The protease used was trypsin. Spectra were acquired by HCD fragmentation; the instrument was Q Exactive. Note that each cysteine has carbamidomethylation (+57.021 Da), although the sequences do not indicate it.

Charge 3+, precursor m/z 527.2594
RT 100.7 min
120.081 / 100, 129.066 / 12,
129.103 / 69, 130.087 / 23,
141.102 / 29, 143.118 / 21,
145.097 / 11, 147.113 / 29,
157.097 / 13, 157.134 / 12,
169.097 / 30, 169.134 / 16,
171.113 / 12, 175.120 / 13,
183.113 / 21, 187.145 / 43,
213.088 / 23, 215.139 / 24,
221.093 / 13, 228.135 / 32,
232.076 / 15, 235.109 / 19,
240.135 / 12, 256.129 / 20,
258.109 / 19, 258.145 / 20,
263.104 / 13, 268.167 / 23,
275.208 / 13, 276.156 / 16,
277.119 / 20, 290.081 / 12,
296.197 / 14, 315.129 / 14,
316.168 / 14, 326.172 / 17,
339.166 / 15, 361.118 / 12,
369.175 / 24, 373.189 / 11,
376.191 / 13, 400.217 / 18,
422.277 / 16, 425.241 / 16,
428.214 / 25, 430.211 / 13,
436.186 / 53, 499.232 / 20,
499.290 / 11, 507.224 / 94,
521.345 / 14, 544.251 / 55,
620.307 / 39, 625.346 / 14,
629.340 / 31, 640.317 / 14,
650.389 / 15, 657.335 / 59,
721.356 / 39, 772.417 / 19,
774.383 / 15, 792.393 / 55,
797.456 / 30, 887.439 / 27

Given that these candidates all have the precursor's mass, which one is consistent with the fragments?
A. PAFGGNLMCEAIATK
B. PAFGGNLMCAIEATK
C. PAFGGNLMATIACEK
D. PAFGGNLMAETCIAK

Choice C, PAFGGNLMATIACEK. Count of matched b and y ions: 8 for A, 8 for B, 13 for C and 9 for D.

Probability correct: 0.99
Ion assignments: 120.081 (immonium F); 129.103 (y1-18); 130.087 (y1-17); 141.102 (a2); 147.113 (y1); 169.097 (b2); 187.145 (internal TI-28); 215.139 (internal TI); 228.135 (internal NL); 232.076 (internal AC); 258.145 (y2-18); 276.156 (y2); 290.081 (internal CE); 316.168 (b3); 361.118 (internal ACE); 373.189 (b4); 430.211 (b5); 436.186 (y3); 507.224 (y4); 544.251 (b6); 620.307 (y5); 629.340 (a7); 657.335 (b7); 721.356 (y6); 774.383 (y7-18); 792.393 (y7)